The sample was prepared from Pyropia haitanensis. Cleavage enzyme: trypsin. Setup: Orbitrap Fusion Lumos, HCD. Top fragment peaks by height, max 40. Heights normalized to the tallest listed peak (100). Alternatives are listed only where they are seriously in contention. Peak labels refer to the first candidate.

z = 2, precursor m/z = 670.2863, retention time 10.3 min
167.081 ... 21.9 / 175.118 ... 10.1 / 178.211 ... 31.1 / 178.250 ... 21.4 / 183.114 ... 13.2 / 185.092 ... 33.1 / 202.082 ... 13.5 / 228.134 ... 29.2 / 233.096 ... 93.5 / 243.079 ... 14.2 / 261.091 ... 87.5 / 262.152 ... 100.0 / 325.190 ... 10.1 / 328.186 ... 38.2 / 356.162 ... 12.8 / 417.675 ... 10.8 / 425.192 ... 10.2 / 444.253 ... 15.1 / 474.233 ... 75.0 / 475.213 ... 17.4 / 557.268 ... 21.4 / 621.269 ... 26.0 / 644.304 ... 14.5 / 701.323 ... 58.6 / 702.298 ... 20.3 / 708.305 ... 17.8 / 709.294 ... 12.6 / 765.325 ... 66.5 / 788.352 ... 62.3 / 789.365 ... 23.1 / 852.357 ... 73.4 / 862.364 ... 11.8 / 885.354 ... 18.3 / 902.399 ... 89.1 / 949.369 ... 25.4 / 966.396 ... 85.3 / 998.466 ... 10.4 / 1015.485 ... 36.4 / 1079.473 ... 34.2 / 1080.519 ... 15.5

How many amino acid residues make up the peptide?
It has 12 residues.

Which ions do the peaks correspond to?
175.118 → y1
262.152 → y2
474.233 → y4
621.269 → y5
708.305 → y6
765.325 → y7
852.357 → y8
966.396 → y9
1079.473 → y10
261.091 → b2
557.268 → y5-CH4SO
644.304 → y6-CH4SO
701.323 → y7-CH4SO
788.352 → y8-CH4SO
417.675 → y8-H2O^2
902.399 → y9-CH4SO
949.369 → y9-NH3
1015.485 → y10-CH4SO
243.079 → b2-H2O
356.162 → b3-H2O
233.096 → a2
202.082 → NS internal
228.134 → LN internal

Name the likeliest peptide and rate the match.
EMLNSGSM(ox)PDSR (secure, 99%)

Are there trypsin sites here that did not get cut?
Missed cleavages: none.